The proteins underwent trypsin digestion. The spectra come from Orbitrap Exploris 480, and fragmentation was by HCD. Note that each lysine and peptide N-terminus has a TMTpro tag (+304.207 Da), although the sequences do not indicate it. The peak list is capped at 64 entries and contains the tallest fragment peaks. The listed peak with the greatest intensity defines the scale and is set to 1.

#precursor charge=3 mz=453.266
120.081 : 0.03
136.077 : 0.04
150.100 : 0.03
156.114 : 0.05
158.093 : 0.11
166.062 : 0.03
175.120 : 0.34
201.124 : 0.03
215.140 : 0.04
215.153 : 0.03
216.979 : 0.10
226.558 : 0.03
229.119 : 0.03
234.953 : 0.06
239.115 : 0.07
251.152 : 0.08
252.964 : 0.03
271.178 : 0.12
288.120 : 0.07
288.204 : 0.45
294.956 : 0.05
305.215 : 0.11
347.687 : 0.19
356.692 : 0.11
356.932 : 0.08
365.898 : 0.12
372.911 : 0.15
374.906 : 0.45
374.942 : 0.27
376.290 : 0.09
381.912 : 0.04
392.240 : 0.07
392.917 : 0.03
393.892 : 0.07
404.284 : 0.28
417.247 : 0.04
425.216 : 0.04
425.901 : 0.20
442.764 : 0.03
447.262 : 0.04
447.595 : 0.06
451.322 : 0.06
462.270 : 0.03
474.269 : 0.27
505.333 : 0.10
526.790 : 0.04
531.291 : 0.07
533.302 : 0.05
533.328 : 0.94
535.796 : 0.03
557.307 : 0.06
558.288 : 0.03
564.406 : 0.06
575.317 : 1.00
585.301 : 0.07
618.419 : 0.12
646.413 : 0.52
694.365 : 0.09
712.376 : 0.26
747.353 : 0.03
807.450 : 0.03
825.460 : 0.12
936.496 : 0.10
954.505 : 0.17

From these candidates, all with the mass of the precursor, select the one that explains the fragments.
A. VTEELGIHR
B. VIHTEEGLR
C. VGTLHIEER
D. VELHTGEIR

Select D (VELHTGEIR).

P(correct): 0.99
Fragment annotation: 575.317 [y5] | 533.328 [b2] | 646.413 [b3] | 288.204 [y2] | 175.120 [y1] | 404.284 [b1] | 474.269 [y4] | 712.376 [y6] | 347.687 [y6-H2O^2] | 954.505 [y8] | 271.178 [y2-NH3] | 825.460 [y7] | 618.419 [a3] | 356.692 [y6^2] | 158.093 [y1-NH3] | 305.215 [cleaved tag] | 505.333 [a2] | 936.496 [y8-H2O] | 694.365 [y6-H2O] | 376.290 [a1] | 251.152 [LH internal] | 288.120 [TGE internal] | 239.115 [HT internal] | 392.240 [b4^2] | 557.307 [y5-H2O] | 447.595 [prec-H2O^3 isotope] | 417.247 [y3] | 526.790 [b7-H2O^2] | 447.262 [prec-H2O^3] | 442.764 [b5^2] | 535.796 [b7^2] | 807.450 [y7-H2O] | 462.270 [b6-H2O^2] | 558.288 [y5-NH3]